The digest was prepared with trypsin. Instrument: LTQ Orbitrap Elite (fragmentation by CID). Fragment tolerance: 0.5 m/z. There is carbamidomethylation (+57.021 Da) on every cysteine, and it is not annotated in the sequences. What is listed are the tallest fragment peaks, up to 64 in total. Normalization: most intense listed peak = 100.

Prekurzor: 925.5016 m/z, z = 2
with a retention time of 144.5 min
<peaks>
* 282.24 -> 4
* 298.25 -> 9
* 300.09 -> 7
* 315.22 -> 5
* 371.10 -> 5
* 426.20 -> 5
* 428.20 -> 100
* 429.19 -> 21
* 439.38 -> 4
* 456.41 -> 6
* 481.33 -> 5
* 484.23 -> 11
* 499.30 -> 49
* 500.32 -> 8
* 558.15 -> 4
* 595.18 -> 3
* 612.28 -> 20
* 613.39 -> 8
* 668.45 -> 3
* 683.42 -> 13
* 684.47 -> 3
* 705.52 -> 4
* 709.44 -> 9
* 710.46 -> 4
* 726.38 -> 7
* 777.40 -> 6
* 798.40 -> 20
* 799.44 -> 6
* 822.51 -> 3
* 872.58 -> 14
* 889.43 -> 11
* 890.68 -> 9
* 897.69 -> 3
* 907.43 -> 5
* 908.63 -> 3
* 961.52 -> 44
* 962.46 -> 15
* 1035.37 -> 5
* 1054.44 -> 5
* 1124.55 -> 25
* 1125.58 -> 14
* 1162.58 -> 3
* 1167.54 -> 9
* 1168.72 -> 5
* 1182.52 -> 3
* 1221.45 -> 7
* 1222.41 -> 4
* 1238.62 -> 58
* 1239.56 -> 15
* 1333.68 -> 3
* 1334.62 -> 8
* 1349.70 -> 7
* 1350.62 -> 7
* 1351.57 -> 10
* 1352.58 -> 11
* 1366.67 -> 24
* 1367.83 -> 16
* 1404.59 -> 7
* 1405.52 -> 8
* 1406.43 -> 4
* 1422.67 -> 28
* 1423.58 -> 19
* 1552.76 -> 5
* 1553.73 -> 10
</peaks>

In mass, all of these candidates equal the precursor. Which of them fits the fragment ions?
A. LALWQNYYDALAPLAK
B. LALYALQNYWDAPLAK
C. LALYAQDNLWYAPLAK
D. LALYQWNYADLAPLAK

Select A (LALWQNYYDALAPLAK). b and y ions with a match: 18 for A, 6 for B, 9 for C and 12 for D.

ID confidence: confident
Peak labels:
- 428.20: y4
- 1238.62: y11
- 499.30: y5
- 961.52: y9
- 1422.67: b12
- 1124.55: y10
- 1366.67: y12
- 429.19: y4+i
- 798.40: y8
- 612.28: b5 or y6
- 1423.58: b12+i
- 1367.83: y12+i
- 1239.56: y11+i
- 962.46: y9+i
- 1125.58: y10+i
- 683.42: y7
- 889.43: b7
- 484.23: b4
- 1352.58: b11+i
- 1351.57: b11
- 298.25: b3
- 709.44: b6-NH3
- 1167.54: b9
- 500.32: y5+i
- 1334.62: b11-NH3
- 1349.70: y12-NH3
- 1404.59: b12-H2O
- 726.38: b6
- 1350.62: y12-NH3+i
- 456.41: a4
- 799.44: y8+i
- 1168.72: b9+i
- 1552.76: y13
- 710.46: b6-NH3+i
- 1333.68: b11-H2O
- 684.47: y7+i